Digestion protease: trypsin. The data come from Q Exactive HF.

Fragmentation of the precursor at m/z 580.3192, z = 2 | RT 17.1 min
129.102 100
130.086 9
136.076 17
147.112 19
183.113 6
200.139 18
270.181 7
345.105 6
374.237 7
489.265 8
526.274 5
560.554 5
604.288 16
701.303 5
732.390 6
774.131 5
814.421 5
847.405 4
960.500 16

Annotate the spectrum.
147.112 is y1 +K; 374.237 is y3 +NL; 489.265 is y4 +D; 604.288 is y5 +N(deam); 732.390 is y6 +K; 847.405 is y7 +D; 960.500 is y8 +L; 200.139 is b2 +AK; 129.102 is y1-H2O; 130.086 is y1-NH3; 183.113 is b2-NH3; 345.105 is internal-N(deam)DN

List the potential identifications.
AKLDKN(deam)DNLK (98%)

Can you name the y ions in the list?
y1, y3, y4, y5, y6, y7 and y8.

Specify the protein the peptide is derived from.
Isocitrate dehydrogenase [NADP] (PF3D7_1345700, Q8I6T2), residues 372 to 381.